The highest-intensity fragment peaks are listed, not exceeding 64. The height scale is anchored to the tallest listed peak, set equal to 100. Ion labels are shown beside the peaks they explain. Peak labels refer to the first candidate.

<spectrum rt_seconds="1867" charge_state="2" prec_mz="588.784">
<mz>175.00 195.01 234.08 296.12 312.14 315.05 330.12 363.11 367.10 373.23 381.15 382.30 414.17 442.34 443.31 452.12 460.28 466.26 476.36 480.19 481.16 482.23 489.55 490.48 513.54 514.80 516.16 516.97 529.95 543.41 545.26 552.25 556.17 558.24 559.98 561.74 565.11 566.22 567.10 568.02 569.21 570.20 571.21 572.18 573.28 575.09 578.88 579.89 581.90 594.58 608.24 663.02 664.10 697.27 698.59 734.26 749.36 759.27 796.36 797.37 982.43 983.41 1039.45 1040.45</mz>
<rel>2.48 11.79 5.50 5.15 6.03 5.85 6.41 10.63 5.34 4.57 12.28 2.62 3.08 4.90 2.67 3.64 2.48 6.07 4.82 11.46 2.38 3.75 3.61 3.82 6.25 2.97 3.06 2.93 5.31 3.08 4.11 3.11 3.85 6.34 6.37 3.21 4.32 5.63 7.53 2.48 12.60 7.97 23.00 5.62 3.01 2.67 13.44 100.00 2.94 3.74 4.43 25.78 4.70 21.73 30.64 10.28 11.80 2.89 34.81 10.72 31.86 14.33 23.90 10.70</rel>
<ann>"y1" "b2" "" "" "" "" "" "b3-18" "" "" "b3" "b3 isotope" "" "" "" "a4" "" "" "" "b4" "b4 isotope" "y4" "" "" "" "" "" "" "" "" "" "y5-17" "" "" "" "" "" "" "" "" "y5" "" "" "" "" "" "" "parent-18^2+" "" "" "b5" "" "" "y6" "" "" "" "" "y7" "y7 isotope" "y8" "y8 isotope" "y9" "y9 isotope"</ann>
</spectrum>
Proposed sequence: HGWVQSYGSR (confident)
Intensity explained: 53%

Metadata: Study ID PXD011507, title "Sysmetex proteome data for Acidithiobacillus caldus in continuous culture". Taxonomy: Acidithiobacillus caldus. Sample conditions: strain: DSM 8584; genome: GCF_000175575.2; setting: axenic continuous culture, 38 °C; medium: Mackintosh basal salt medium with 5 mM potassium tetrathionate, pH 2.0. The proteins had been digested by trypsin. These are CID spectra acquired on LTQ Orbitrap Elite. MS2 resolution: low (0.5 m/z tolerance).